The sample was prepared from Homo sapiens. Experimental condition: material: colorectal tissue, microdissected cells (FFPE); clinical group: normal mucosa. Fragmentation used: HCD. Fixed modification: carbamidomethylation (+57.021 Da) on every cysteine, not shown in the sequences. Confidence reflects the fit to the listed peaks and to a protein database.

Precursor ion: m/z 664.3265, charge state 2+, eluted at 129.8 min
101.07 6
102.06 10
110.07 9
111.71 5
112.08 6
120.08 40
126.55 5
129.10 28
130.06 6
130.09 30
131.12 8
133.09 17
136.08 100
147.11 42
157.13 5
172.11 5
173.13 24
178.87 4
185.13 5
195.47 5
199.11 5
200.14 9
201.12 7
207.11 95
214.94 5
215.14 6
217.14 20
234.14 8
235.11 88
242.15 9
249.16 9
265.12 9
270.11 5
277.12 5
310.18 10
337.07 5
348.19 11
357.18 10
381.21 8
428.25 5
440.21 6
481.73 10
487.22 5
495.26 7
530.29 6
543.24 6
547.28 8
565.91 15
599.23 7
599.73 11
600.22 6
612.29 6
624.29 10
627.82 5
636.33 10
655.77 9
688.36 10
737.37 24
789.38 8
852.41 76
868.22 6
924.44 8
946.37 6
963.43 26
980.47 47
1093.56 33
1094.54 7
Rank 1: AYLQDIENAYK
Conf.: 99%
Other contenders: -
Molecular formula: C60H90N14O20 | Cleavages seen: 9 of 10 | Measured neutral mass: 1326.638 Da
What each peak is:
- 101.07: immonium Q
- 102.06: immonium E
- 129.10: y1-H2O
- 130.09: y1-NH3
- 136.08: immonium Y
- 147.11: y1
- 207.11: a2
- 235.11: b2
- 242.15: internal-LQ
- 310.18: y2
- 348.19: b3
- 357.18: internal-LQD
- 381.21: y3
- 481.73: y8-H2O^2
- 495.26: y4
- 547.28: y9^2
- 624.29: y5
- 737.37: y6
- 852.41: y7
- 963.43: y8-NH3
- 980.47: y8
- 1093.56: y9